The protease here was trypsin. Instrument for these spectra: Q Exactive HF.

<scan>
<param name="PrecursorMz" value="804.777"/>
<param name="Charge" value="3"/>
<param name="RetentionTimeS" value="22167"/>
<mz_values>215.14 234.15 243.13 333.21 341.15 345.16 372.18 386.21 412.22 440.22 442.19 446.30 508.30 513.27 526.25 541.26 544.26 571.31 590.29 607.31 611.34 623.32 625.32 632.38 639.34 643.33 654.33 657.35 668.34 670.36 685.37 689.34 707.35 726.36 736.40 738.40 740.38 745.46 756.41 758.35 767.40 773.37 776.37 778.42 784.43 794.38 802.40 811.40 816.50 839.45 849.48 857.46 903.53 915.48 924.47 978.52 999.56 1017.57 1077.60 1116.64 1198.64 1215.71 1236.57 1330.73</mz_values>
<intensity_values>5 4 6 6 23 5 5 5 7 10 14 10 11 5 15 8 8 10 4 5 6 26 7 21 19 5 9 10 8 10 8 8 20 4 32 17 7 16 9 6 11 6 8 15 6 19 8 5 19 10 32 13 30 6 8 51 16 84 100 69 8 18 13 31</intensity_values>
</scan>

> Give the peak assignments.
a2 215.14 | y2 234.15 | b2 243.13 | y3 333.21 | int. PQD 341.15 | b3 372.18 | int. NSAL 386.21 | int. PQDV 440.22 | int. TPQD 442.19 | y4 446.30 | b5-H2O 526.25 | b5 544.26 | y5 632.38 | b6-H2O 639.34 | b6 657.35 | b7-H2O 738.40 | y6 745.46 | b7 756.41 | y14²⁺ 778.42 | y7 816.50 | b8-H2O 839.45 | b8 857.46 | y8 903.53 | y9-H2O 999.56 | y9 1017.57 | y10 1116.64 | y11 1215.71 | y12 1330.73

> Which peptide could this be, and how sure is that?
LEEATIVTPQDVVNSALWLVSK - almost certain, 99%

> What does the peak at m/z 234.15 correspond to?
What appears at m/z 234.15 is y2, namely the last 2 residues (SK), charge 1+.

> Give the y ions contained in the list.
y2, y3, y4, y5, y6, y7, y8, y9, y10, y11, y12 and y14.